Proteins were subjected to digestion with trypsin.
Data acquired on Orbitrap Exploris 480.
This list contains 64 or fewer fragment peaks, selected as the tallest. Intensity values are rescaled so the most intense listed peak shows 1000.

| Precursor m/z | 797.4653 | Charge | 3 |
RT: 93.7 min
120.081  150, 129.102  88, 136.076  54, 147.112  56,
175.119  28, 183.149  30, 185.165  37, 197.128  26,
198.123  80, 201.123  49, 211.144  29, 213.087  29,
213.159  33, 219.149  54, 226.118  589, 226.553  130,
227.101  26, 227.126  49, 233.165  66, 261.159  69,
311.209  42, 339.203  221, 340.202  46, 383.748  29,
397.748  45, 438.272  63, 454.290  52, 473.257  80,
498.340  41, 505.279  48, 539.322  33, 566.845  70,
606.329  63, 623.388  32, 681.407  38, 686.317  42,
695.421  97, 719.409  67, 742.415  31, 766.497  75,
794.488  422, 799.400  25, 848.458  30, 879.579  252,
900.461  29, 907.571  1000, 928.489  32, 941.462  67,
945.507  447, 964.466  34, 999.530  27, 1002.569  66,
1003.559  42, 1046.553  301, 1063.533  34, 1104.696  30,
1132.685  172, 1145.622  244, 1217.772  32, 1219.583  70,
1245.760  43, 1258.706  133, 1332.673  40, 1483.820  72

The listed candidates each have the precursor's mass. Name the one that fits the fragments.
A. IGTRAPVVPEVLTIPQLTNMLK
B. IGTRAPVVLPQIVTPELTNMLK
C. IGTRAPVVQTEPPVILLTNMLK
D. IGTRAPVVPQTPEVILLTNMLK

B

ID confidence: very high
Fragment ions:
129.102	y1-18
147.112	y1
183.149	internal LP-28
185.165	internal VL-28
197.128	internal PV
198.123	internal PQ-28
201.123	internal VT
211.144	internal LP
213.159	internal VL
226.118	internal PQ
227.101	internal PE
339.203	internal LPQ
397.748	b8(2+)
438.272	internal VLPQ
454.290	b9(2+)
473.257	y8(2+)
505.279	y4
539.322	internal PQIVT
566.845	b11(2+)
606.329	y5
623.388	b12(2+)
686.317	internal PELTNM
695.421	b7
719.409	y6
742.415	y13(2+)
766.497	a8
794.488	b8
848.458	y7
879.579	a9
907.571	b9
928.489	y8-17
945.507	y8
1046.553	y9
1104.696	a11
1132.685	b11
1145.622	y10
1217.772	a12
1245.760	b12
1258.706	y11
1483.820	y13